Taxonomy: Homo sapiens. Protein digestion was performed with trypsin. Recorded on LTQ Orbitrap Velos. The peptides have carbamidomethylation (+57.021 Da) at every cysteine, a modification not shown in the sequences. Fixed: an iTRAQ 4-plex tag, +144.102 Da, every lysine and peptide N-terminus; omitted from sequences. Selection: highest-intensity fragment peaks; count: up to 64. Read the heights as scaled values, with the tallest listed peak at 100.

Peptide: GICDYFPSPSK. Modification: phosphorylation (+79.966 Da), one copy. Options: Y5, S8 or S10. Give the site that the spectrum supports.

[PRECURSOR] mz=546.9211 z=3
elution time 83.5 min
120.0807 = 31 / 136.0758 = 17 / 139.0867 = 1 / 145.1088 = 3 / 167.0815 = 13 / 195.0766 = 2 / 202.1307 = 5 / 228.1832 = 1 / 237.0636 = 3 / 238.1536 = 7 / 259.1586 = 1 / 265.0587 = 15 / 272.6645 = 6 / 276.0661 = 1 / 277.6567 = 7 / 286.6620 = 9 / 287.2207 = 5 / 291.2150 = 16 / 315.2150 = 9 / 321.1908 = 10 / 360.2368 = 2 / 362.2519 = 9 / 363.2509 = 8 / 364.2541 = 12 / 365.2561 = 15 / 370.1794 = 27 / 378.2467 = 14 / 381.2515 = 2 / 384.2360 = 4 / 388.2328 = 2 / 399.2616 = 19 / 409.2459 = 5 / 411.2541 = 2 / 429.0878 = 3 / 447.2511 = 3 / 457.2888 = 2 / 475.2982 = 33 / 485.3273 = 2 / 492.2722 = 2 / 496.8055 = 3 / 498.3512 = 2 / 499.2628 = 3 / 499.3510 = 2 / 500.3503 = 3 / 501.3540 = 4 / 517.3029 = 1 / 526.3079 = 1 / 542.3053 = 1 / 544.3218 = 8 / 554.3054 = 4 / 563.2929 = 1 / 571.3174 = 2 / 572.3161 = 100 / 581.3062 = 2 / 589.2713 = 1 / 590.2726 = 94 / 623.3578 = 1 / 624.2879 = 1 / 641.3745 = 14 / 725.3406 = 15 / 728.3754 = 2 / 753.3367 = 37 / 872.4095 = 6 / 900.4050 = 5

The residue carrying it is S8: GICDYFPS(+79.97)PSK. With the modification on S8 there is a fit to y3²⁺ at 238.1536, y2 at 378.2467 and y3 at 475.2982; with it on S10 there is not. Looking at y5²⁺ at 370.1794, b5 at 753.3367 and b6 at 900.4050, the match is with S8, not with Y5.

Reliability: 0.99
Assignments: 590.27 = b4 | 753.34 = b5 | 475.30 = y3 | 120.08 = immonium F | 370.18 = y5²⁺ | 136.08 = immonium Y | 291.22 = y1 | 265.06 = PS(+79.97) internal | 725.34 = a5 | 378.25 = y2 | 641.37 = y5-H3PO4 | 321.19 = y5-H3PO4²⁺ | 315.22 = b2 | 544.32 = y4-H3PO4 | 238.15 = y3²⁺ | 872.41 = a6 | 272.66 = y4-H3PO4²⁺ | 202.13 = b1 | 900.41 = b6 | 287.22 = a2 | 145.11 = tag ion | 447.25 = a3 | 237.06 = PS(+79.97)-CO internal | 457.29 = y3-H2O | 360.24 = y2-H2O | 624.29 = y4-H2O | 276.07 = CD internal